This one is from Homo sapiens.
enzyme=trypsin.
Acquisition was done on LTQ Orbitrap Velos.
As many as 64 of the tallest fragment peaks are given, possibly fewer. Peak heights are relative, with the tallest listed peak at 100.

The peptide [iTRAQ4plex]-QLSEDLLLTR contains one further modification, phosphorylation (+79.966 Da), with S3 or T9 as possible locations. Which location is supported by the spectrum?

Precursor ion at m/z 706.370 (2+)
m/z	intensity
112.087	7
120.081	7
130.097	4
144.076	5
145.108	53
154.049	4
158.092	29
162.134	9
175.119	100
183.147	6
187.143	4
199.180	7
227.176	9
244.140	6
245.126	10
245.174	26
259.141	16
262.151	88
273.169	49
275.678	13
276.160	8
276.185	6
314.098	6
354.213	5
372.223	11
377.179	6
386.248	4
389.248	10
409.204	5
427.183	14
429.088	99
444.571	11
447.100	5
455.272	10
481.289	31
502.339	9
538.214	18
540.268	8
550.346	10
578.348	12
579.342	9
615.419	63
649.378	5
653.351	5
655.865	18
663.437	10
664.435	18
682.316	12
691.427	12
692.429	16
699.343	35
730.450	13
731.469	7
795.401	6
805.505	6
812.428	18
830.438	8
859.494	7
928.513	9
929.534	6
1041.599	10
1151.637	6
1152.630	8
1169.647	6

Result: site S3, [iTRAQ4plex]-QLS[Phospho]EDLLLTR. y5 at 615.419, b4 at 682.316 and y6 at 730.450: consistent with S3, not with T9.

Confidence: 99%
Peak annotations:
112.087	immonium R-17
145.108	intact tag
158.092	y1-17
175.119	y1
199.180	int(LL-28)
227.176	int(LL)
245.174	a1
259.141	y2-17
273.169	b1
276.160	y2
372.223	y3-17
386.248	b2
389.248	y3
455.272	b3-98
502.339	y4
615.419	y5
682.316	b4
699.343	b5-98
730.450	y6
812.428	b6-98
859.494	y7
928.513	y8-98
1041.599	y9-98